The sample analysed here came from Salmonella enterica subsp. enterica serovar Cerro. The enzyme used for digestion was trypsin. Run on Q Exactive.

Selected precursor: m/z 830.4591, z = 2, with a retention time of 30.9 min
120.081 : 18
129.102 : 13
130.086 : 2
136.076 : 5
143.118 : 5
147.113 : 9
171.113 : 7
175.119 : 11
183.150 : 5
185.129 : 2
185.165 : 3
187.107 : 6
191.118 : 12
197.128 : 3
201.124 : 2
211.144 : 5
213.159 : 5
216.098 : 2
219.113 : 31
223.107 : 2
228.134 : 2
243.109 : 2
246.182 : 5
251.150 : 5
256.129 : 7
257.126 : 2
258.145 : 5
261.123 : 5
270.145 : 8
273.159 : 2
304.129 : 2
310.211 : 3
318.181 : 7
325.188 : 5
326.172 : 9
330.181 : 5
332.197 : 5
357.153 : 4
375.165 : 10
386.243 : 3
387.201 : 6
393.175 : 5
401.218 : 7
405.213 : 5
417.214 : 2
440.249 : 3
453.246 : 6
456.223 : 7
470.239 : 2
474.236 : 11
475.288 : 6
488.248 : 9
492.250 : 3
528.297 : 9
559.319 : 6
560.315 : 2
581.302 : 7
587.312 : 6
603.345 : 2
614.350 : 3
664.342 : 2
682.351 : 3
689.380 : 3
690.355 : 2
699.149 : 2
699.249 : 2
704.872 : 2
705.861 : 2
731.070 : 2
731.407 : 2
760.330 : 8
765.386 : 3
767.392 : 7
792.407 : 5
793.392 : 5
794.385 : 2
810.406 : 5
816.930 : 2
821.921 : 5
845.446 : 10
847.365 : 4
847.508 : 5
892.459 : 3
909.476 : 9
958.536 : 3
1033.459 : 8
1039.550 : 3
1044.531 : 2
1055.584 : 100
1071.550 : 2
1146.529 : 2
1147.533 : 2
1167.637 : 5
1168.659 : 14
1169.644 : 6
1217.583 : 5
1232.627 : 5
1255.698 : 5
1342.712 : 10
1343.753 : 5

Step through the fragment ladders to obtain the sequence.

Neutral precursor mass: 1658.904 Da, from m/z 830.4591 at charge 2+.

Reading the y ions from the C-terminus, with water plus a proton (19.018) as the start:
y1 147.113: +128.095 = K
y2 246.182: +99.069 = V
y4 475.288: +229.106 = a gap (could be Q + T, in either order)
y5 603.345: +128.057 = Q
y6 731.407: +128.062 = Q
y7 845.446: +114.039 = N
y8 958.536: +113.090 = L/I
y9 1055.584: +97.048 = P
y10 1168.659: +113.075 = L/I
y11 1255.698: +87.039 = S
Last y -> MH+ (whole peptide): 404.21 = a gap, left open

b ions: N-terminus first, starting mass one proton (1.007):
b2 219.113: +218.106 = a gap (could be A + F, in either order)
b3 318.181: +99.068 = V
b4 405.213: +87.032 = S
b5 492.250: +87.037 = S

Putting the steps together: [218.106]VSSLPLNQQ[229.106]VK. This is not a full sequence. I and L are not distinguished.

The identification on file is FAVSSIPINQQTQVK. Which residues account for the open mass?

218.106 Da is FA, whose residues add up to 218.106.
229.106 Da is TQ, whose residues add up to 229.106.
Total: 1658.899 Da calculated, 1658.904 Da from the precursor.

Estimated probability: 99%
Annotation: 120.081 F immonium | 129.102 y1-H2O | 130.086 y1-NH3 | 143.118 internal AV-CO | 147.113 y1 | 171.113 internal AV | 183.150 internal IP-CO | 187.107 internal VS | 191.118 a2 | 201.124 internal SI | 211.144 internal IP | 219.113 b2 | 228.134 internal IN | 243.109 internal NQ | 246.182 y2 | 257.126 internal QQ | 258.145 internal AVS | 318.181 b3 | 325.188 internal PIN | 387.201 b4-H2O | 405.213 b4 | 453.246 internal PINQ | 474.236 b5-H2O | 475.288 y4 | 492.250 b5 | 528.297 y9^2 | 581.302 internal PINQQ | 587.312 b6-H2O | 603.345 y5 | 682.351 internal PINQQT | 731.407 y6 | 845.446 y7 | 958.536 y8 | 1039.550 b10-H2O | 1055.584 y9 | 1168.659 y10 | 1255.698 y11